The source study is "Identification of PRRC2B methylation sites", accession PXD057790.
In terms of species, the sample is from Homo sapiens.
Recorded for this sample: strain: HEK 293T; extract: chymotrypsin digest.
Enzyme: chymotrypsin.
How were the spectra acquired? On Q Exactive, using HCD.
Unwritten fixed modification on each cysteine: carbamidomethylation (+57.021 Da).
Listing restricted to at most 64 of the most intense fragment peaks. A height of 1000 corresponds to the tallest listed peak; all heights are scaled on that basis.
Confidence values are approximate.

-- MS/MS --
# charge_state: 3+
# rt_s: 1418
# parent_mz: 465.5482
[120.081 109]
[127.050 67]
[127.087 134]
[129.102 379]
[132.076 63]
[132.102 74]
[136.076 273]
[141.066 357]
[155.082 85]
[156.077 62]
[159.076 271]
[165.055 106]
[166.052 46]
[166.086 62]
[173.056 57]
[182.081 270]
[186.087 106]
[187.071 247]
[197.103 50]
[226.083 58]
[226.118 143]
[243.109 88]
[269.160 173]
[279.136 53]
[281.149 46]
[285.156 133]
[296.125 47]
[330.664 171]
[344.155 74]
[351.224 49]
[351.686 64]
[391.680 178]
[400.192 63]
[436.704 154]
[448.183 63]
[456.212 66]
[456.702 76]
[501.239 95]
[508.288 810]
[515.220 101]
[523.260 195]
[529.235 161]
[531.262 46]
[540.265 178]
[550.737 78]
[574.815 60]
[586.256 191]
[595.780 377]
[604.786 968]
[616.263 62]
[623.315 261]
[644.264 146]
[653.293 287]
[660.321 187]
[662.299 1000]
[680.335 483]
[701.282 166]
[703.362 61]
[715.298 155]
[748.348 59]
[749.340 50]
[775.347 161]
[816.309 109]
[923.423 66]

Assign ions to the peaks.
182.081 is y1, 508.288 is y4, 623.315 is y5, 680.335 is y6, 923.423 is y9, 540.265 is y10++, 604.786 is y11++, 662.299 is y12++, 187.071 is b2, 529.235 is b5, 586.256 is b6, 715.298 is b7, 550.737 is b11++, 531.262 is y10-H2O++, 595.780 is y11-H2O++, 653.293 is y12-H2O++, 159.076 is a2, 501.239 is a5, 173.056 is internal-GD, 400.192 is internal-ERGG, 136.076 is imm(Y)

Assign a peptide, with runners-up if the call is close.
ADERGGEGDGRIY
Conf.: near certain, 99%

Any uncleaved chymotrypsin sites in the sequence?
Count: 0.

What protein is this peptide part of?
Serine/arginine-rich splicing factor 9 (SRSF9, Q13242), residues 5 to 17.

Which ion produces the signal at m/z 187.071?
The peak at m/z 187.071 comes from b2, that is, the first 2 residues (AD), charge 1+.